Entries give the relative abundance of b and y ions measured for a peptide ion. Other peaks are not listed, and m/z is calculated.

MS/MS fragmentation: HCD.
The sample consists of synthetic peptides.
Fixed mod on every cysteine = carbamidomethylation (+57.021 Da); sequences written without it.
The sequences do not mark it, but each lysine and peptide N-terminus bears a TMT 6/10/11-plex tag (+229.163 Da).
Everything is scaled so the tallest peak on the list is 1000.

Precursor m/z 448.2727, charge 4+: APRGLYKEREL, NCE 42
<pre>
132.1019; 130 (y1),
277.6842; 220 (b3 2+),
301.2073; 1000 (b1),
306.1950; 70 (b4 2+),
362.7370; 150 (b5 2+),
415.6008; 180 (b7 3+),
417.2456; 150 (y3),
444.2687; 80 (b6 2+),
452.2767; 110 (y5 2+),
458.6150; 350 (b8 3+),
464.9435; 170 (y9 3+),
497.2945; 90 (y10 3+),
533.8083; 290 (y6 2+),
590.3504; 60 (y7 2+),
618.8611; 260 (y8 2+),
887.5300; 30 (b6)
</pre>

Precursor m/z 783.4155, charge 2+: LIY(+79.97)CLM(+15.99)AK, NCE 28
<pre>
343.2543; 1000 (b1),
376.2757; 580 (y1),
447.3128; 470 (y2),
456.3383; 580 (b2),
594.3483; 130 (y3),
699.3680; 180 (b3),
707.4323; 90 (y4),
859.3986; 80 (b4),
867.4630; 90 (y5),
972.4827; 130 (b5),
1110.4927; 160 (y6),
1119.5181; 90 (b6),
1190.5552; 100 (b7),
1223.5767; 260 (y7)
</pre>

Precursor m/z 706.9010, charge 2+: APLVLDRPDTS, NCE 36
<pre>
207.0975; 40 (y2),
301.2073; 1000 (b1),
398.2601; 40 (b2),
419.1772; 120 (y4),
497.8160; 250 (b7 2+),
511.3441; 200 (b3),
556.8010; 20 (y10 2+),
575.2784; 390 (y5),
603.8558; 800 (b9 2+),
610.4125; 310 (b4),
654.3797; 50 (b10 2+),
690.3053; 40 (y6),
723.4966; 100 (b5),
803.3893; 90 (y7),
838.5236; 230 (b6),
902.4578; 80 (y8),
1015.5419; 50 (y9),
1112.5946; 570 (y10)
</pre>

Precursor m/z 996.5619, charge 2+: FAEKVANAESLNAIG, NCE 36
<pre>
189.1234; 30 (y2),
377.2386; 550 (b1),
448.2757; 60 (b2),
577.3184; 110 (b3),
609.8660; 300 (b7 2+),
645.3845; 240 (b8 2+),
709.9058; 690 (b9 2+),
753.4219; 980 (b10 2+),
808.4463; 250 (y14 2+),
809.9639; 340 (b11 2+),
866.9854; 1000 (b12 2+),
902.5039; 450 (b13 2+),
934.5762; 100 (b4),
1033.6447; 110 (b5),
1104.6818; 60 (b6),
1218.7247; 110 (b7),
1289.7618; 40 (b8),
1418.8044; 50 (b9),
1505.8364; 40 (b10),
1615.8853; 130 (y14),
1618.9205; 40 (b11)
</pre>

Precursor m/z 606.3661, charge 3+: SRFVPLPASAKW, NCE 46
<pre>
205.0972; 20 (y1),
237.1553; 1000 (b2 2+),
310.6895; 270 (b3 2+),
317.2022; 90 (b1),
360.2237; 230 (b4 2+),
408.7501; 540 (b5 2+),
465.2921; 170 (b6 2+),
473.3033; 300 (b2),
513.8185; 150 (b7 2+),
549.3371; 110 (b8 2+),
562.3550; 390 (y2),
592.8531; 50 (b9 2+),
620.3718; 220 (b3),
633.3922; 230 (y3),
719.4402; 250 (b4),
720.4242; 480 (y4),
791.4613; 370 (y5),
816.4929; 130 (b5),
888.5141; 340 (y6),
929.5770; 160 (b6),
1098.6509; 30 (y8),
1184.6989; 20 (b9),
1255.7361; 30 (b10)
</pre>

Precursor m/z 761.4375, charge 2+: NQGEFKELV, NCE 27
<pre>
231.1703; 40 (y2),
344.2131; 240 (b1),
472.2717; 210 (b2),
529.2932; 30 (b3),
581.8347; 270 (b6 2+),
646.3560; 870 (b7 2+),
658.3358; 170 (b4),
702.8980; 1000 (b8 2+),
717.4708; 80 (y4),
805.4042; 70 (b5),
864.5392; 150 (y5),
1050.6033; 130 (y7),
1162.6621; 20 (b6),
1178.6619; 110 (y8)
</pre>

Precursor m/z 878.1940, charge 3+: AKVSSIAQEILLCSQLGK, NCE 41
<pre>
301.2073; 40 (b1),
329.7362; 30 (b2 2+),
376.2757; 140 (y1),
379.2704; 20 (b3 2+),
422.7865; 70 (b4 2+),
433.2972; 390 (y2),
466.3025; 250 (b5 2+),
522.8445; 260 (b6 2+),
546.3813; 210 (y3),
558.3631; 380 (b7 2+),
622.3923; 630 (b8 2+),
658.4652; 60 (b2),
674.4398; 80 (y4),
686.9136; 1000 (b9 2+),
743.4557; 180 (b10 2+),
757.5336; 40 (b3),
761.4719; 160 (y5),
799.9977; 60 (b11 2+),
844.5657; 20 (b4),
921.5025; 150 (y6),
931.5977; 70 (b5),
1034.5865; 80 (y7),
1044.6818; 50 (b6),
1115.7189; 70 (b7),
1147.6707; 50 (y8),
1243.7775; 30 (b8)
</pre>

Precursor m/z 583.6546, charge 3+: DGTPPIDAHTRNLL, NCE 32
<pre>
132.1019; 30 (y1),
245.1860; 20 (y2),
345.1971; 30 (b1),
377.2219; 220 (y6 2+),
402.2186; 30 (b2),
412.7405; 210 (y7 2+),
470.2540; 80 (y8 2+),
503.2663; 1000 (b3),
515.3300; 70 (y4),
567.2931; 60 (b9 2+),
575.3224; 50 (y10 2+),
600.3190; 20 (b4),
616.3777; 310 (y5),
617.8169; 20 (b10 2+),
623.8488; 150 (y11 2+),
695.8674; 20 (b11 2+),
752.8889; 80 (b12 2+),
753.4366; 230 (y6),
809.4310; 30 (b13 2+),
810.4559; 60 (b6),
824.4737; 140 (y7),
925.4828; 160 (b7),
939.5007; 260 (y8),
996.5200; 80 (b8),
1052.5847; 60 (y9),
1149.6375; 60 (y10),
1246.6902; 10 (y11)
</pre>

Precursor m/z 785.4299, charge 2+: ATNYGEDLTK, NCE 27
<pre>
301.2073; 440 (b1),
376.2757; 420 (y1),
402.2550; 320 (b2),
477.3234; 230 (y2),
516.2979; 270 (b3),
590.4075; 1000 (y3),
679.3613; 310 (b4),
705.4344; 260 (y4),
736.3827; 40 (b5),
865.4253; 230 (b6),
891.4985; 380 (y6),
980.4523; 710 (b7),
1054.5618; 200 (y7),
1093.5364; 140 (b8),
1168.6047; 120 (y8),
1194.5840; 150 (b9),
1269.6525; 210 (y9)
</pre>

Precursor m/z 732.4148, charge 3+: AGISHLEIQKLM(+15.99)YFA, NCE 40
<pre>
120.0811; 130 (Imm-F),
237.1234; 50 (y2),
301.2073; 60 (b1),
348.2055; 910 (b5 2+),
358.2288; 110 (b2),
404.7476; 320 (b6 2+),
469.2689; 640 (b7 2+),
471.3128; 310 (b3),
525.8109; 100 (b8 2+),
558.3448; 1000 (b4),
589.8402; 70 (b9 2+),
695.4038; 350 (b5),
768.4691; 80 (b10 2+),
808.4879; 40 (b6),
825.0112; 30 (b11 2+),
937.5305; 70 (b7),
1017.5640; 10 (y6),
1050.6145; 20 (b8),
1178.6731; 20 (b9)
</pre>

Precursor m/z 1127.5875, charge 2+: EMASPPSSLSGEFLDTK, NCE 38
<pre>
359.2128; 580 (b1),
376.2757; 260 (y1),
477.3234; 1000 (y2),
490.2533; 620 (b2),
561.2904; 750 (b3),
592.3503; 240 (y3),
648.3224; 850 (b4),
705.4344; 120 (y4),
745.3752; 40 (b5),
803.9299; 280 (y13 2+),
852.5028; 150 (y5),
929.4600; 40 (b7),
981.5454; 40 (y6),
1016.4920; 70 (b8),
1038.5669; 130 (y7),
1125.5989; 150 (y8),
1129.5760; 40 (b9),
1216.6082; 20 (b10),
1238.6830; 40 (y9),
1325.7150; 40 (y10),
1402.6721; 30 (b12),
1412.7471; 30 (y11),
1509.7998; 70 (y12),
1606.8525; 120 (y13),
1693.8846; 10 (y14),
1777.8516; 10 (b15)
</pre>

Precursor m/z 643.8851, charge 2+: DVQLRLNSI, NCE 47
<pre>
132.1019; 90 (y1),
219.1339; 160 (y2),
333.1768; 30 (y3),
345.1971; 940 (b1),
421.2583; 140 (b5 2+),
444.2656; 680 (b2),
477.8003; 10 (b6 2+),
534.8218; 30 (b7 2+),
572.3242; 1000 (b3),
578.3378; 20 (b8 2+),
602.3621; 80 (y5),
685.4082; 220 (b4),
715.4461; 40 (y6),
843.5047; 40 (y7),
942.5731; 190 (y8)
</pre>

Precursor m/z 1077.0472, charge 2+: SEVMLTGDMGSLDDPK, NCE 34
<pre>
317.2022; 30 (b1),
376.2757; 80 (y1),
446.2448; 110 (b2),
473.3285; 1000 (y2),
545.3132; 100 (b3),
588.3555; 70 (y3),
676.3537; 140 (b4),
703.3824; 10 (y4),
789.4378; 100 (b5),
890.4855; 50 (b6),
947.5070; 10 (b7),
960.5200; 20 (y7),
1062.5339; 90 (b8),
1091.5604; 30 (y8),
1193.5743; 20 (b9),
1250.5958; 10 (b10),
1263.6089; 10 (y10),
1337.6278; 10 (b11),
1364.6565; 20 (y11),
1565.7389; 20 (b13),
1680.7657; 50 (b14)
</pre>